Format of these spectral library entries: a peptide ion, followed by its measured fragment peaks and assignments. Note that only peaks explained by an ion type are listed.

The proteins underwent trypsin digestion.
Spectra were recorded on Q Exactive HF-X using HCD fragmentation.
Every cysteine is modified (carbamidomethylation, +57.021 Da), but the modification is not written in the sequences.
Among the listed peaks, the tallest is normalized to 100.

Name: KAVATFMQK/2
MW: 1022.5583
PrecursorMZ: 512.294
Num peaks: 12
101.073 5 immonium Q
120.083 5 immonium F
129.104 100 y1-H2O
130.088 15 y1-NH3
147.115 31 y1
257.164 5 y2-H2O
258.148 7 y2-NH3
503.783 7 p-NH3 2+
654.339 6 y5
725.373 12 y6
824.443 16 y7
895.483 14 y8
How sure: confident, 99%

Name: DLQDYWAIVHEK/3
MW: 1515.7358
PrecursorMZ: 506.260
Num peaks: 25
101.073 8 immonium Q
110.073 7 immonium H
129.104 5 y1-H2O
136.078 18 immonium Y
147.115 6 y1
159.094 38 immonium W
201.126 100 a2
229.121 14 b2
237.138 4 VH internal
244.096 11 QD internal
258.151 5 y2-H2O
267.112 7 HE internal
276.159 7 y2
366.182 4 VHE internal
407.160 6 QDY internal
413.220 24 y3
433.238 4 y7-NH3 2+
441.752 4 y7 2+
512.290 23 y4
625.375 20 y5
635.823 11 y10-H2O 2+
636.320 13 y10-NH3 2+
696.414 31 y6
882.494 13 y7
1045.560 5 y8
How sure: confident, 99%